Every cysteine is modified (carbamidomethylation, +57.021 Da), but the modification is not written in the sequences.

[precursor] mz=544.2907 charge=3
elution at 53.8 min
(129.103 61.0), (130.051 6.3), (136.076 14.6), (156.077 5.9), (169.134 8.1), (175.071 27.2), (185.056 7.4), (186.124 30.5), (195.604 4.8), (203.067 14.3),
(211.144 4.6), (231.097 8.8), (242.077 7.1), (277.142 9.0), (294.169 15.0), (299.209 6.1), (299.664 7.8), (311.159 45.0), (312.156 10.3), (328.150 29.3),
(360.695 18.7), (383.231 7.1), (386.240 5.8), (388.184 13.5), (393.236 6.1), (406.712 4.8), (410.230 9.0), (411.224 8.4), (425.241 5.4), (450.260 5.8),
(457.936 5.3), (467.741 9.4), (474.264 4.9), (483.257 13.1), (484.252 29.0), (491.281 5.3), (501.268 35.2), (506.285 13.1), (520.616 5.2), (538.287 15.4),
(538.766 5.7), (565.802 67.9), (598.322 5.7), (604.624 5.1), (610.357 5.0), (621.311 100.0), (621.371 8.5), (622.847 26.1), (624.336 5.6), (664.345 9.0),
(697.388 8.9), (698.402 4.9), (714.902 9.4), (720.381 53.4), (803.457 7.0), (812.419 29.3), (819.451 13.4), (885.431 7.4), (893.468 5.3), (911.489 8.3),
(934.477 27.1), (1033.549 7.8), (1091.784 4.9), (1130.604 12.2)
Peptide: DSGKLPVDVVHRPPD (0.99)
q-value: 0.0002
Source protein: Uncharacterized protein LOC113496134 (LOC113496134, A0A7E5VRY9)
Position in protein: 1036-1050
Protein's organism: Trichoplusia ni
Stretches of unproven order: D1-S2, G3-K4, P14-D15
Marked peaks:
mz,ion
175.071,a2
185.056,b2-H2O
186.124,int. GK
203.067,b2
211.144,int. LP
231.097,y2
242.077,b3-H2O
294.169,int. HR
299.209,int. GKL
299.664,b6^2+
311.159,y5^2+
312.156,int. PVD
328.150,y3
360.695,y6^2+
386.240,int. SGKL
388.184,b4
393.236,int. VHR
406.712,b8^2+
410.230,y7^2+
411.224,int. PVDV
425.241,int. LPVD
467.741,y8^2+
483.257,b5-H2O
484.252,y4
501.268,b5
538.287,parent-H2O^3+
565.802,y10^2+
598.322,b6
621.311,y5
697.388,b7
714.902,y13^2+
720.381,y6
812.419,b8
819.451,y7
893.468,b9-H2O
911.489,b9
934.477,y8
1033.549,y9
1130.604,y10

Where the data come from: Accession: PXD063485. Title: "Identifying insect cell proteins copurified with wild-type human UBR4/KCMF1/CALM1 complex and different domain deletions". The sample under study is from Trichoplusia ni. Sample details: strain: High Five cells; material: purified recombinant human UBR4/KCMF1/CALM1 complex with copurified insect proteins; extract: HisTrap affinity and size-exclusion purification. enzyme=Asp-N. Run on Orbitrap Exploris 480, fragmented with HCD.